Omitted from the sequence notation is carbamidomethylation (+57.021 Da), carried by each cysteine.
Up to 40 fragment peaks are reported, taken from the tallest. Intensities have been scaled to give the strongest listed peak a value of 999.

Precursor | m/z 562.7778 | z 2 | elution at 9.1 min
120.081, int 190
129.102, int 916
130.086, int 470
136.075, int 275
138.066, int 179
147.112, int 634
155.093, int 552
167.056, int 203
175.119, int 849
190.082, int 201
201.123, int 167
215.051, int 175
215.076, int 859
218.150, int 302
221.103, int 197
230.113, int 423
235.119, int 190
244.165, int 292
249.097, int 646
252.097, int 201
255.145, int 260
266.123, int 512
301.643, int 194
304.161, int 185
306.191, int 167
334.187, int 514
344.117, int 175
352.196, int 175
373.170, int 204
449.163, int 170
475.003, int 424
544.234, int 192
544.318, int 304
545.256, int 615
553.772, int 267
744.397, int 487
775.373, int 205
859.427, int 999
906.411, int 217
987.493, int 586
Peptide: HQDAEAAINR, 99%
Calculated monoisotopic mass: 1123.5370 Da
Precursor error: +3.6 ppm
Share of listed intensity explained: 31%
Bonds covered: 5 of 9
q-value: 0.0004
From protein: Ferritin heavy chain (Fth1, P09528)
Species: Mus musculus
Fragment annotation: 175.119 = y1 | 249.097 = b2-NH3 | 266.123 = b2 | 544.318 = y5 | 553.772 = precursor-H2O^2 | 744.397 = y7 | 859.427 = y8 | 987.493 = y9

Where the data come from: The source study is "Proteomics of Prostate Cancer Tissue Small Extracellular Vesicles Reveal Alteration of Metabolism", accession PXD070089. Material from Mus musculus was analysed. Sample conditions: material: prostate tissue small extracellular vesicles; extract: ultracentrifugation with iodixanol density cushion. Enzymatic digestion was performed using trypsin. The mass spectrometer used was Q Exactive HF, with HCD as the fragmentation method.